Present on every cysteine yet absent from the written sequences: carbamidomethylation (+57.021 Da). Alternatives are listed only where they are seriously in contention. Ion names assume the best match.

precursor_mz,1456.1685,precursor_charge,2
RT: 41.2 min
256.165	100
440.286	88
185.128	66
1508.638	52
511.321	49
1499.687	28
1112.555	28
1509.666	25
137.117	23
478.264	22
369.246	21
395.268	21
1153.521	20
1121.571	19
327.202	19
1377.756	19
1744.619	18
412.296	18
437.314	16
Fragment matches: 185.128 = b2; 256.165 = b3; 369.246 = b4; 440.286 = b5; 327.202 = int AALA
Best match: LAALALASSENSSSTPEECEEM[+15.9949]SEKPK
Confidence in the match: weak
Not ruled out: none

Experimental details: organism=Homo sapiens. SILAC-labelled 293T nuclear extract; pull-down with biotinylated H2A or H2AK119ub1 mononucleosomes on streptavidin beads; light and heavy eluates combined, in-gel digested; nano-LC-MS/MS on Easy nLC 1000 with Q Exactive. Proteolysis: trypsin. Precursors were fragmented using HCD; instrument: Q Exactive.